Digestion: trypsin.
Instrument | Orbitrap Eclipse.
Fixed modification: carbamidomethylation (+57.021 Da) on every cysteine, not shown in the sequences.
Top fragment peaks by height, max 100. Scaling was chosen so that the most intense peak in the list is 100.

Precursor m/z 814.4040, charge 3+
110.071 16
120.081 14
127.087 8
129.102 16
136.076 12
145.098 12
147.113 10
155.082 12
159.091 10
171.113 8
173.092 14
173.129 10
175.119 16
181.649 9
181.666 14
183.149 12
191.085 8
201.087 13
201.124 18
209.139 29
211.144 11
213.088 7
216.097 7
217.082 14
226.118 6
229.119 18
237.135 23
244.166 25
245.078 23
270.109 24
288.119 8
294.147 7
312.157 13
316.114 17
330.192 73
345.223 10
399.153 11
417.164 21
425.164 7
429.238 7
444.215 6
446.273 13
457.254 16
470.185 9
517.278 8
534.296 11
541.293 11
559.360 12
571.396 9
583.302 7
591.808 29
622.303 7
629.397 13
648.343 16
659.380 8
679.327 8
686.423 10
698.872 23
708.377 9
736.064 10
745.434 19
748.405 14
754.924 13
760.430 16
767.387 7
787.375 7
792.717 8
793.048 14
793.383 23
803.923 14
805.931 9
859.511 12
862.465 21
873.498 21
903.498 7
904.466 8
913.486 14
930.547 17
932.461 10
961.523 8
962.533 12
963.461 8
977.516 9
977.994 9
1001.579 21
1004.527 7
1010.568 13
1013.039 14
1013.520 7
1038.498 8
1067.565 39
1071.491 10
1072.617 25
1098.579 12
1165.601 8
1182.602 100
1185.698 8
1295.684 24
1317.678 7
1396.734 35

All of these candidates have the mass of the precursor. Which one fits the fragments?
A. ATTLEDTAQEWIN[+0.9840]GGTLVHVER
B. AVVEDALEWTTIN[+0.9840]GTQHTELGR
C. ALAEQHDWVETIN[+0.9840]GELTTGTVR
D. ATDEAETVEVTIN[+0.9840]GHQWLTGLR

Candidate D.

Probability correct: 99%
Explained peaks: y1 = 175.119, y3 = 345.223, y4 = 446.273, y5 = 559.360, y6 = 745.434, y7 = 873.498, y8 = 1010.568, y9 = 1067.565, y9++ = 534.296, y10 = 1182.602, y10++ = 591.808, y11 = 1295.684, y11++ = 648.343, y12 = 1396.734, y12++ = 698.872, y13++ = 748.405, y15++ = 862.465, y17++ = 977.516, y18++ = 1013.039, b2 = 173.092, b3 = 288.119, b4 = 417.164, y4-NH3 = 429.238, y10-NH3++ = 583.302, y14-H2O++ = 803.923, y16-NH3++ = 904.466, y18-NH3++ = 1004.527, b2-H2O = 155.082, b3-H2O = 270.109, b4-H2O = 399.153, b5-H2O = 470.185, a2 = 145.098, GL internal = 171.113, TV-CO internal = 173.129, EA internal = 201.087, TV internal = 201.124, TD internal = 217.082, VE internal = 229.119, DE internal = 245.078, DEA internal = 316.114, immonium H = 110.071, immonium W = 159.091